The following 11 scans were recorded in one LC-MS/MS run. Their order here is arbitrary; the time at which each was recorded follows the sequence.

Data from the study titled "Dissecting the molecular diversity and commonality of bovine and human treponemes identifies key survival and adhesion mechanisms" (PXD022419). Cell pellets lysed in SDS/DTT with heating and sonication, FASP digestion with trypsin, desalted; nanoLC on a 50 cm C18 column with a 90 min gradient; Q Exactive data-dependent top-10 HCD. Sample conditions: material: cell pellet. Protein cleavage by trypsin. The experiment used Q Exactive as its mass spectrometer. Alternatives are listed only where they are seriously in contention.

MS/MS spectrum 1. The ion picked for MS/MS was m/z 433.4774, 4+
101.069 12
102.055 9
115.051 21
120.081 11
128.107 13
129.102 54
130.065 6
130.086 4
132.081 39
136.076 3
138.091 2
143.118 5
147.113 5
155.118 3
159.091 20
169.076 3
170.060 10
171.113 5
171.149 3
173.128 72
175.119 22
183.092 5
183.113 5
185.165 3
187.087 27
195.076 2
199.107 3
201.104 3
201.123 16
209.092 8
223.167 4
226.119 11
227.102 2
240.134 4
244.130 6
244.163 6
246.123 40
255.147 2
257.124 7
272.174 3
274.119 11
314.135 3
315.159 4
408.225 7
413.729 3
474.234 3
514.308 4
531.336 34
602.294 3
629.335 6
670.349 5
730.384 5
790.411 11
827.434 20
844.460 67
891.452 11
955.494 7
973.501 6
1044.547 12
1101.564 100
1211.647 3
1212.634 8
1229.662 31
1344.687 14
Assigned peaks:
| m/z | ion |
|---|---|
| 102.055 | immonium E |
| 159.091 | immonium W |
| 171.113 | int(PT-CO) |
| 173.128 | int(TV-CO) |
| 175.119 | y1 |
| 183.113 | int(TV-H2O) |
| 199.107 | int(PT) |
| 201.123 | int(TV) |
| 209.092 | int(EP-H2O) |
| 227.102 | int(EP) |
| 244.130 | int(DK) |
| 246.123 | a2 |
| 274.119 | b2 |
| 314.135 | int(PTD) |
| 413.729 | y7-H2O^2+ |
| 514.308 | y4-NH3 |
| 531.336 | y4 |
| 629.335 | y5-NH3 |
| 670.349 | int(PTDTVR) |
| 730.384 | y6-NH3 |
| 827.434 | y7-NH3 |
| 844.460 | y7 |
| 955.494 | y8-H2O |
| 973.501 | y8 |
| 1044.547 | y9 |
| 1101.564 | y10 |
| 1211.647 | y11-H2O |
| 1212.634 | y11-NH3 |
| 1229.662 | y11 |
| 1344.687 | y12 |
Call: SWLDKGAEPTDTVRR (confidence 0.95)
RT (min): 35.7

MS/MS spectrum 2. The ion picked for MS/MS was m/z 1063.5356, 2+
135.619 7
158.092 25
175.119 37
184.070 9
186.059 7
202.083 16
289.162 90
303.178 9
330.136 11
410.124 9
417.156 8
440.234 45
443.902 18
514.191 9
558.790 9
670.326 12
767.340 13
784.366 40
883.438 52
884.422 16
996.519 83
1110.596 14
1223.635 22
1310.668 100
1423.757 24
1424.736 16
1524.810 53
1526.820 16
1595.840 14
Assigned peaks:
| m/z | ion |
|---|---|
| 158.092 | y1-NH3 |
| 175.119 | y1 |
| 184.070 | int(NS-H2O) |
| 202.083 | int(NS) |
| 303.178 | y2 |
| 330.136 | b4 |
| 440.234 | y3 |
| 514.191 | b6-NH3 |
| 670.326 | y5 |
| 767.340 | y6-NH3 |
| 784.366 | y6 |
| 883.438 | y7 |
| 996.519 | y8 |
| 1223.635 | y10 |
| 1310.668 | y11 |
| 1423.757 | y12 |
| 1524.810 | y13 |
| 1595.840 | y14 |
Call: AGNSNSATLSNIIVNTEHQR (confidence 0.99)
RT (min): 46.2

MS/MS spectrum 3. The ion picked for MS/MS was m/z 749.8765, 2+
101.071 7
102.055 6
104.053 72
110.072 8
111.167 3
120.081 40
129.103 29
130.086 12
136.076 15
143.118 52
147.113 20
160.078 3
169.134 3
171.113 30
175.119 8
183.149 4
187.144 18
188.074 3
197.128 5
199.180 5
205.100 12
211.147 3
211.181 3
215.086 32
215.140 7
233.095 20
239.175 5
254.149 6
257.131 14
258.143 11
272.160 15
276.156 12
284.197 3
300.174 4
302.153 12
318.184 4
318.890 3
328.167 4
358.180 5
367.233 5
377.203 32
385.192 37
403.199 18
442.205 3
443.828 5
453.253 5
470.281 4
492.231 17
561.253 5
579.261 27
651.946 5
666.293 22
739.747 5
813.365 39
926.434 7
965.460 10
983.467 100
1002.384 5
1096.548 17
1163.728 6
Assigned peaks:
| m/z | ion |
|---|---|
| 102.055 | immonium E |
| 104.053 | immonium M |
| 120.081 | immonium F |
| 129.103 | y1-H2O |
| 130.086 | y1-NH3 |
| 143.118 | a2 |
| 147.113 | y1 |
| 171.113 | b2 |
| 187.144 | int(TI-CO) |
| 197.128 | int(TI-H2O) |
| 205.100 | int(MT-CO) |
| 215.086 | int(MT-H2O) |
| 215.140 | int(TI) |
| 233.095 | int(MT) |
| 254.149 | int(TIG-H2O) |
| 258.143 | y2-H2O |
| 272.160 | int(TIG) |
| 276.156 | y2 |
| 284.197 | int(IGL) |
| 302.153 | b3 |
| 377.203 | y3 |
| 385.192 | b4-H2O |
| 403.199 | b4 |
| 492.231 | y4 |
| 561.253 | y5-H2O |
| 579.261 | y5 |
| 666.293 | y6 |
| 813.365 | y7 |
| 965.460 | y9-H2O |
| 983.467 | y9 |
| 1096.548 | y10 |
Call: GLMTIGLFSSDTEK (confidence 0.99)
RT (min): 64.5

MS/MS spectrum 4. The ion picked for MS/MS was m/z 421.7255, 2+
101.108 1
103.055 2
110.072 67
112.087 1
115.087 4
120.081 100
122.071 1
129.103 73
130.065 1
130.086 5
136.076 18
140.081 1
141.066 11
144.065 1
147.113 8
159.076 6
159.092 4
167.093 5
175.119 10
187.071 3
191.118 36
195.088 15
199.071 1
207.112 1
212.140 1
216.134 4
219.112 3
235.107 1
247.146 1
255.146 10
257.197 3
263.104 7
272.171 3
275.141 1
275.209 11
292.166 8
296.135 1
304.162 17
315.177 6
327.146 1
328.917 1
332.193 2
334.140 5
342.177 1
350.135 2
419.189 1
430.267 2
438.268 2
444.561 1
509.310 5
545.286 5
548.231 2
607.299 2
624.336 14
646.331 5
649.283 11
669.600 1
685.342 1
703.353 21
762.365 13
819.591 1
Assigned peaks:
| m/z | ion |
|---|---|
| 101.108 | immonium K |
| 120.081 | immonium F |
| 129.103 | y1-H2O |
| 130.086 | y1-NH3 |
| 136.076 | immonium Y |
| 147.113 | y1 |
| 191.118 | a2 |
| 207.112 | int(AY-CO) |
| 219.112 | b2 |
| 235.107 | int(AY) |
| 257.197 | y2-H2O |
| 263.104 | int(FD) |
| 275.209 | y2 |
| 292.166 | int(YK) |
| 304.162 | y5-NH3^2+ |
| 334.140 | b3 |
| 350.135 | int(DAY) |
| 438.268 | y3 |
| 509.310 | y4 |
| 624.336 | y5 |
Call: AFDAYKK (confidence 0.99)
Likely interfering peptide: ADTSKLTEDER, charge 3, m/z 422.21; its peaks: y1 175.119, b2 187.071, y3 419.189, y4 548.231, y5 649.283, y6 762.365
RT (min): 20.3

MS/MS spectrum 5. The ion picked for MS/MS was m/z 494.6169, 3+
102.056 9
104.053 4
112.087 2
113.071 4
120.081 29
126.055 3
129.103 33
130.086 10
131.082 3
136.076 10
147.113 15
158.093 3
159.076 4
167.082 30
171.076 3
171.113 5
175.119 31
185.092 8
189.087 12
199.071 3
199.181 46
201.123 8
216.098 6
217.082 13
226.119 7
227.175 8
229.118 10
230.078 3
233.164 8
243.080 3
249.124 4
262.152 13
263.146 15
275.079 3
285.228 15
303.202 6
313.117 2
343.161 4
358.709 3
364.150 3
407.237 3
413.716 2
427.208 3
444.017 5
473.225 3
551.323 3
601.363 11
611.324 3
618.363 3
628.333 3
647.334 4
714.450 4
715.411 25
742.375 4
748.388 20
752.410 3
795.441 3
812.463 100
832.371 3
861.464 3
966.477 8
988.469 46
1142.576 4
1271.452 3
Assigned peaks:
| m/z | ion |
|---|---|
| 102.056 | immonium E |
| 112.087 | immonium R-NH3 |
| 158.093 | y1-NH3 |
| 175.119 | y1 |
| 199.181 | a2 |
| 227.175 | b2 |
| 262.152 | y2 |
| 343.161 | int(IDN) |
| 551.323 | b5-H2O |
| 618.363 | y5 |
| 628.333 | y11^2+ |
| 715.411 | y6 |
| 795.441 | y7-NH3 |
| 812.463 | y7 |
| 1142.576 | y10 |
Call: LIIDNTPPKVESR (confidence 0.99)
RT (min): 37.0

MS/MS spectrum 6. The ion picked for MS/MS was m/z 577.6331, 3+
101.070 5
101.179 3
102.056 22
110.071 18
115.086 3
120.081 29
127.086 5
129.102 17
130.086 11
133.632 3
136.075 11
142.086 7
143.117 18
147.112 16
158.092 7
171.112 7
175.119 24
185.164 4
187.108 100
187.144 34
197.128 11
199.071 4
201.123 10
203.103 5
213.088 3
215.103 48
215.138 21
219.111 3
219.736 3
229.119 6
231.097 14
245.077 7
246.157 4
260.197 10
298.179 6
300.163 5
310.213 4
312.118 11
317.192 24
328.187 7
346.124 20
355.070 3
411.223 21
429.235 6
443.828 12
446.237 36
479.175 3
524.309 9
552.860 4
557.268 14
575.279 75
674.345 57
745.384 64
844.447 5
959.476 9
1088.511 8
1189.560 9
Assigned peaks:
| m/z | ion |
|---|---|
| 102.056 | immonium E |
| 143.117 | int(VA-CO) |
| 158.092 | y1-NH3 |
| 171.112 | int(VA) |
| 175.119 | y1 |
| 187.108 | a2 |
| 187.144 | int(IT-CO) |
| 197.128 | int(IT-H2O) |
| 201.123 | int(VE-CO) |
| 203.103 | int(TE-CO) |
| 213.088 | int(TE-H2O) |
| 215.103 | b2 |
| 215.138 | int(IT) |
| 229.119 | int(VE) |
| 231.097 | int(TE) |
| 245.077 | int(ED) |
| 246.157 | y2 |
| 300.163 | y3-NH3 |
| 317.192 | y3 |
| 328.187 | b3 |
| 346.124 | int(TED) |
| 411.223 | b4-H2O |
| 429.235 | b4 |
| 446.237 | y4 |
| 524.309 | b5-H2O |
| 557.268 | y5-H2O |
| 575.279 | y5 |
| 674.345 | y6 |
| 745.384 | y7 |
| 844.447 | y8 |
| 959.476 | y9 |
| 1088.511 | y10 |
| 1189.560 | y11 |
Call: DVITITEDVAVEEAAR (confidence 0.99)
RT (min): 67.7

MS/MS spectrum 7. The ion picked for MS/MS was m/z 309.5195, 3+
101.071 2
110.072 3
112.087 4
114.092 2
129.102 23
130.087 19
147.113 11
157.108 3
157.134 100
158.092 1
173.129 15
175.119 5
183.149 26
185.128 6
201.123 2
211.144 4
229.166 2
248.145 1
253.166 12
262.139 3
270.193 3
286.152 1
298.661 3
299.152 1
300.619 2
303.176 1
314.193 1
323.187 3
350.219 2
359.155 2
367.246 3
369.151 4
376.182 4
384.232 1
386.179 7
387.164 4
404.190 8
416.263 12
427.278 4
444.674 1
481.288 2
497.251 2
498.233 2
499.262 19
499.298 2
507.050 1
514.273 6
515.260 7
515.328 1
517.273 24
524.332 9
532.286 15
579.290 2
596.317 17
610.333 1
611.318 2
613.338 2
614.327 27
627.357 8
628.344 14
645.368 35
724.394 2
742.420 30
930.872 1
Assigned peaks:
| m/z | ion |
|---|---|
| 112.087 | immonium R-NH3 |
| 129.102 | y1-H2O |
| 130.087 | y1-NH3 |
| 147.113 | y1 |
| 157.134 | a2 |
| 183.149 | int(IP-CO) |
| 185.128 | b2 |
| 211.144 | int(IP) |
| 248.145 | y6^3+ |
| 262.139 | y2 |
| 270.193 | int(IR) |
| 323.187 | y5^2+ |
| 359.155 | y3-NH3 |
| 367.246 | int(PIR) |
| 376.182 | y3 |
| 384.232 | int(IRN) |
| 386.179 | int(RND) |
| 481.288 | int(PIRN) |
| 499.262 | int(IRND) |
| 514.273 | y4-H2O |
| 515.260 | y4-NH3 |
| 532.286 | y4 |
| 596.317 | int(PIRND) |
| 627.357 | y5-H2O |
| 628.344 | y5-NH3 |
| 645.368 | y5 |
| 742.420 | y6 |
Call: AIPIRNDK (confidence 0.99)
RT (min): 18.8

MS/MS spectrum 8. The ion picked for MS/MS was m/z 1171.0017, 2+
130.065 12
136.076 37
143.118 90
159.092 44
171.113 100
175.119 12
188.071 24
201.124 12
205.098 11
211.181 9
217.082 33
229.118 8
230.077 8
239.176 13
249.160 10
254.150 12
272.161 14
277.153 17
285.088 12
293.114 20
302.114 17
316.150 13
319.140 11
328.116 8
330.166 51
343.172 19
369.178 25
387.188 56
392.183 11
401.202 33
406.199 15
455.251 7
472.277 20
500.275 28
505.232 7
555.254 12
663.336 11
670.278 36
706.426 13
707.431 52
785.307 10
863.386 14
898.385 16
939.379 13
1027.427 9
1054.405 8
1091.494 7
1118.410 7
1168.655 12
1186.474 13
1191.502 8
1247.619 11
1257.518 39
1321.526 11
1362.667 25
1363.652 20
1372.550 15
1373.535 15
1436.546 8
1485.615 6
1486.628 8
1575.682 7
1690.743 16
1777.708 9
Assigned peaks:
| m/z | ion |
|---|---|
| 136.076 | immonium Y |
| 143.118 | a2 |
| 159.092 | immonium W |
| 171.113 | b2 |
| 201.124 | int(VT) |
| 205.098 | y1 |
| 217.082 | int(TD) |
| 229.118 | int(DL) |
| 230.077 | int(DN) |
| 249.160 | int(LY-CO) |
| 254.150 | b3-H2O |
| 272.161 | b3 |
| 277.153 | int(LY) |
| 293.114 | int(YE) |
| 302.114 | y2-NH3 |
| 316.150 | int(VTD) |
| 319.140 | y2 |
| 328.116 | int(DPD) |
| 330.166 | int(TDL) |
| 343.172 | int(DAR) |
| 369.178 | b4-H2O |
| 387.188 | b4 |
| 392.183 | int(DLY) |
| 406.199 | int(LYE) |
| 472.277 | a5 |
| 500.275 | b5 |
| 663.336 | b6 |
| 1186.474 | y10-CH4SO |
| 1247.619 | b11 |
| 1257.518 | y11-CH4SO |
| 1321.526 | y11 |
| 1362.667 | b12 |
| 1372.550 | y12-CH4SO |
| 1436.546 | y12 |
Call: AVTDLYEIDARDPDDM(+15.99)ADNW (confidence 0.99)
RT (min): 64.0

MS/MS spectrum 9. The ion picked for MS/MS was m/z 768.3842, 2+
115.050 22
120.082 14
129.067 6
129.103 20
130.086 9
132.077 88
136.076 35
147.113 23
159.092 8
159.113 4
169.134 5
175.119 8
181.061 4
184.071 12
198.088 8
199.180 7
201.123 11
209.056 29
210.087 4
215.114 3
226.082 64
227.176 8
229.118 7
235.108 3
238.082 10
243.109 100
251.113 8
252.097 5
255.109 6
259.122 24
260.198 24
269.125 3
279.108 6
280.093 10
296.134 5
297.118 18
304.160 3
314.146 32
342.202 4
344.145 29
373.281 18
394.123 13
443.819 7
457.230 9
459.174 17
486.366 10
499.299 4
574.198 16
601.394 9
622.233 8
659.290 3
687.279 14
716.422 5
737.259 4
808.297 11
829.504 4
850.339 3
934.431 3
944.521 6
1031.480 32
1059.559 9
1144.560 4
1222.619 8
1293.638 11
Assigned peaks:
| m/z | ion |
|---|---|
| 129.103 | y1-H2O |
| 130.086 | y1-NH3 |
| 136.076 | immonium Y |
| 147.113 | y1 |
| 199.180 | int(IL-CO) |
| 201.123 | int(DL-CO) |
| 215.114 | a2 |
| 226.082 | b2-NH3 |
| 227.176 | int(IL) |
| 229.118 | int(DL) |
| 235.108 | int(AY) |
| 243.109 | b2 |
| 260.198 | y2 |
| 296.134 | b3-H2O |
| 297.118 | b3-NH3 |
| 314.146 | b3 |
| 342.202 | int(DIL) |
| 344.145 | int(DDL) |
| 373.281 | y3 |
| 394.123 | int(YDD) |
| 457.230 | int(LDDI) |
| 459.174 | int(DDLD) |
| 486.366 | y4 |
| 601.394 | y5 |
| 716.422 | y6 |
| 829.504 | y7 |
| 1059.559 | y9 |
| 1222.619 | y10 |
Call: NQAYDDLDDILLK (confidence 0.99)
RT (min): 65.7

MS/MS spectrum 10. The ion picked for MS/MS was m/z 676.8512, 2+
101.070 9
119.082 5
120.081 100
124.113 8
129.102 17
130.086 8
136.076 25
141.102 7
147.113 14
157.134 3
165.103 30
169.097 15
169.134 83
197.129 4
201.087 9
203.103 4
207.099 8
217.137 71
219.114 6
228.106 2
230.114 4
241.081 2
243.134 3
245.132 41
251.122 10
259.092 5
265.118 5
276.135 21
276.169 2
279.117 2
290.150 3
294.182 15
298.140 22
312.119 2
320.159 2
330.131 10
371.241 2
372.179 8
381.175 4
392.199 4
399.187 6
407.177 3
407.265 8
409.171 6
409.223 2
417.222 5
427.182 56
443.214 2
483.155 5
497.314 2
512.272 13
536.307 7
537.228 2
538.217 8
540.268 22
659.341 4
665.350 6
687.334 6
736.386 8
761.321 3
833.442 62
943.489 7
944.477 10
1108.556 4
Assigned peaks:
| m/z | ion |
|---|---|
| 101.070 | immonium Q |
| 120.081 | immonium F |
| 129.102 | y1-H2O |
| 130.086 | y1-NH3 |
| 141.102 | int(PA-CO) |
| 147.113 | y1 |
| 169.097 | int(PA) |
| 201.087 | int(AE) |
| 217.137 | a2 |
| 241.081 | int(EE-H2O) |
| 243.134 | int(EI) |
| 245.132 | b2 |
| 251.122 | int(MF-CO) |
| 259.092 | int(EE) |
| 276.135 | int(FQ) |
| 276.169 | y2-H2O |
| 279.117 | int(MF) |
| 294.182 | y2 |
| 298.140 | int(PAE) |
| 312.119 | int(AEE-H2O) |
| 330.131 | int(AEE) |
| 372.179 | int(EEI) |
| 392.199 | b3 |
| 407.177 | int(MFQ) |
| 407.265 | y3 |
| 417.222 | y7^2+ |
| 427.182 | int(PAEE) |
| 443.214 | int(AEEI) |
| 536.307 | y4 |
| 540.268 | int(PAEEI) |
| 665.350 | y5 |
| 687.334 | int(PAEEIF) |
| 736.386 | y6 |
| 833.442 | y7 |
| 943.489 | y8-H2O |
| 944.477 | y8-NH3 |
| 1108.556 | y9 |
Call: LMFQPAEEIFK (confidence 0.99)
RT (min): 64.4

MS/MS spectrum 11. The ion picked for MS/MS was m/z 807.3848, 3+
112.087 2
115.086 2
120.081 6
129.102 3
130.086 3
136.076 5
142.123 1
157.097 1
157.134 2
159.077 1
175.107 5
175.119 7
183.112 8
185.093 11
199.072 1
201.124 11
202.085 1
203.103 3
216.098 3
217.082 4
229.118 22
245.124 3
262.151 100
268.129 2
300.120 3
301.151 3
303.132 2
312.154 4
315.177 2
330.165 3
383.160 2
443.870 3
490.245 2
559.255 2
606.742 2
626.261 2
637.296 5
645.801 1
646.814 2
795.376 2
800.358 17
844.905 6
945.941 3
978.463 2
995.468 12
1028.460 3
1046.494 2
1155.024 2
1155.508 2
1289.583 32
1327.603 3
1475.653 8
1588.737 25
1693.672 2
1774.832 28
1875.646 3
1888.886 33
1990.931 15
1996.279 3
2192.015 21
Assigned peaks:
| m/z | ion |
|---|---|
| 112.087 | immonium R-NH3 |
| 120.081 | immonium F |
| 136.076 | immonium Y |
| 175.107 | int(TT-CO) |
| 175.119 | y1 |
| 185.093 | int(TT-H2O) |
| 199.072 | int(DT-H2O) |
| 201.124 | a2 |
| 203.103 | int(TT) |
| 216.098 | int(TN) |
| 217.082 | int(DT) |
| 229.118 | b2 |
| 245.124 | y2-NH3 |
| 262.151 | y2 |
| 301.151 | int(NSV) |
| 303.132 | int(TNS) |
| 312.154 | b3-H2O |
| 330.165 | b3 |
| 637.296 | y5 |
| 800.358 | y6 |
| 995.468 | y17^2+ |
| 1289.583 | y10 |
| 1475.653 | y12 |
| 1588.737 | y13 |
| 1774.832 | y15 |
| 1888.886 | y16 |
| 2192.015 | y19 |
Call: IDTTTNSVIADAFRDYPYDSR (confidence 0.99)
RT (min): 62.4